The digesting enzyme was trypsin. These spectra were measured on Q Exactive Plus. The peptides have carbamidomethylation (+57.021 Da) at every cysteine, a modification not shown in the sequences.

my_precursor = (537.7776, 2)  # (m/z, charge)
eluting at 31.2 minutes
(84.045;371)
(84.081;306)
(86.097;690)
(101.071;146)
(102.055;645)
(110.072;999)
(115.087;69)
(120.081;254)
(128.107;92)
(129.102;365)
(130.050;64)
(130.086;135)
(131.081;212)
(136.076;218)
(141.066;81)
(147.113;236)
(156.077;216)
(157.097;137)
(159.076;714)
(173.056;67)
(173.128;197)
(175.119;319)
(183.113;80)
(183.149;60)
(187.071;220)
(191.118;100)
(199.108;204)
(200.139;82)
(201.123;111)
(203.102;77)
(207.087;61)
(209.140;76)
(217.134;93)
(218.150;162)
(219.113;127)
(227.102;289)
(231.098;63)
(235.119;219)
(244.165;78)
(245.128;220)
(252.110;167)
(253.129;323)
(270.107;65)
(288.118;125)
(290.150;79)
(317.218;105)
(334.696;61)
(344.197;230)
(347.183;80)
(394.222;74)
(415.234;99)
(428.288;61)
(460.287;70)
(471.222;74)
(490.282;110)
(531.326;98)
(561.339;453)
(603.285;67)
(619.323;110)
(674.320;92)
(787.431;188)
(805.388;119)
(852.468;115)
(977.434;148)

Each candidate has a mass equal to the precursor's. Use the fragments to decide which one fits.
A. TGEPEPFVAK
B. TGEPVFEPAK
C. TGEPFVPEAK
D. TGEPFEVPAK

Selected: A, TGEPEPFVAK. Matches (b and y ions) = 8 for A, 6 for B, 6 for C and 6 for D.

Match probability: 99%
Peak identities: 84.045 imm(E-H2O); 84.081 imm(K-NH3); 102.055 imm(E); 120.081 imm(F); 129.102 y1-H2O; 130.086 y1-NH3; 131.081 a2; 141.066 b2-H2O; 147.113 y1; 159.076 b2; 200.139 y2-H2O; 201.123 y2-NH3; 218.150 y2; 270.107 b3-H2O; 288.118 b3; 317.218 y3; 344.197 int PFV; 394.222 y7++; 415.234 int PFVA; 471.222 int PEPF; 561.339 y5; 787.431 y7
Likely co-fragmented peptide: VGDGEEAMLR/2 at m/z 538.76, with 157.097 b2; 175.119 y1; 490.282 y4; 619.323 y5; 805.388 y7; 977.434 y9